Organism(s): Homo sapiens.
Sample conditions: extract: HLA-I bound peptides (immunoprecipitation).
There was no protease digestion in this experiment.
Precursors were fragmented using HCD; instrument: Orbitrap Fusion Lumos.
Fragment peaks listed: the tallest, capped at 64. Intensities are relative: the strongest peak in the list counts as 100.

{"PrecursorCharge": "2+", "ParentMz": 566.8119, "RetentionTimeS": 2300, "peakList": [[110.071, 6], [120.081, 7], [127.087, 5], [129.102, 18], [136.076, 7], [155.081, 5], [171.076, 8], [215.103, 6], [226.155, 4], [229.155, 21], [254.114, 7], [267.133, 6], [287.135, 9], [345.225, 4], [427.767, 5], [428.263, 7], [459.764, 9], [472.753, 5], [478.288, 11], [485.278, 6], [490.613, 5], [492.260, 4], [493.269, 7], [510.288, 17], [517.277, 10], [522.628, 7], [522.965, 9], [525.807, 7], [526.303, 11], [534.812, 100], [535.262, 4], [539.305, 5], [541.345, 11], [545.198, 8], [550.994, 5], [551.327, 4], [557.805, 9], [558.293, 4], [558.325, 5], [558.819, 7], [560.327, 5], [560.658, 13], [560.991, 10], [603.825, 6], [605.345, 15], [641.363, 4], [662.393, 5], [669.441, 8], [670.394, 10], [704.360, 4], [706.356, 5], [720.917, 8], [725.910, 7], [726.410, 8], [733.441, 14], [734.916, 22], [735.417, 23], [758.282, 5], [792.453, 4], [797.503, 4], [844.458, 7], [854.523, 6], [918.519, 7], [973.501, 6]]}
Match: [Acetyl]-ATGQKLM[Oxidation]RAV (prob. 99%)
Modifications: acetylation on the N-terminus and oxidation on M7
Chemical formula: C47H85N15O15S
Calculated monoisotopic mass: 1131.6070 Da
Mass error: +2.0 ppm
Share of listed intensity explained: 43%
Source protein: Quinone oxidoreductase (CRYZ, Q08257)
Species: Homo sapiens
Observed mass: 1131.609 Da
Order taken from the database: G3-Q4, A9-V10
Assigned peaks: 215.103 [b(2)], 254.114 [b(3)-H2O], 345.225 [y(3)], 427.767 [y(8)-CH4SO++], 428.263 [y(4)-CH4SO], 459.764 [y(8)++], 472.753 [b(8)++], 478.288 [y(9)-CH4SO++], 492.260 [y(4)], 510.288 [y(9)++], 534.812 [precursor-CH4SO++], 541.345 [y(5)-CH4SO], 557.805 [precursor-H2O++], 558.293 [precursor-NH3++], 605.345 [y(5)], 641.363 [b(6)], 669.441 [y(6)-CH4SO], 733.441 [y(6)], 797.503 [y(7)-CH4SO], 854.523 [y(8)-CH4SO], 918.519 [y(8)]